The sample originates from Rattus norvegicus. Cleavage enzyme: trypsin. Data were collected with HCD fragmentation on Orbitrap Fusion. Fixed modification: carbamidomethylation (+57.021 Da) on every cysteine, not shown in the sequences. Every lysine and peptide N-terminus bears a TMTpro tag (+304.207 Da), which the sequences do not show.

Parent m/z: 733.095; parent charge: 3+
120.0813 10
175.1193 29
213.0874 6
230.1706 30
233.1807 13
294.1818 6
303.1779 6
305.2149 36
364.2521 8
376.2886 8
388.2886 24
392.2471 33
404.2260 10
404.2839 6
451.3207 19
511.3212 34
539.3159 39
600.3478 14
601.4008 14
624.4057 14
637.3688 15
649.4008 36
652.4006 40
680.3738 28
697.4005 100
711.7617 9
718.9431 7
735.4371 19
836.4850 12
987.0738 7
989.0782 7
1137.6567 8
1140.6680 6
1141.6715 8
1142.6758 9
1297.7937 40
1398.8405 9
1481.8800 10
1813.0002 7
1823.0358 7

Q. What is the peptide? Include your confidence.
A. SFLM(ox)TPAKPPVTQR - 0.99

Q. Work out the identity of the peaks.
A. 697.4005 = y6, 1297.7937 = y9, 652.4006 = b3, 539.3159 = b2, 305.2149 = tag ion, 649.4008 = y9 2+, 511.3212 = a2, 392.2471 = b1, 175.1193 = y1, 680.3738 = y6-NH3, 735.4371 = b4-CH4SO, 601.4008 = int. PAK, 624.4057 = a3, 600.3478 = y5, 836.4850 = b5-CH4SO, 120.0813 = immonium F, 1481.8800 = y11-CH4SO, 404.2260 = y3, 711.7617 = prec-CH4SO 3+, 1398.8405 = y10, 364.2521 = a1, 294.1818 = int. PPV, 303.1779 = y2

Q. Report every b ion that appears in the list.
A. b1, b2 and b3.

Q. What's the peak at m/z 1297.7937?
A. The peak at m/z 1297.7937 is assigned to y9, which represents the last 9 residues (PAKPPVTQR), charge 1+.

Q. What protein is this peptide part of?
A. CRACD like (Cracdl, A0A8I6AQQ3), residues 1078 to 1091 (not unique: other genes encoding it, 1).

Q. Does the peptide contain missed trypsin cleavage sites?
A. Count: 0.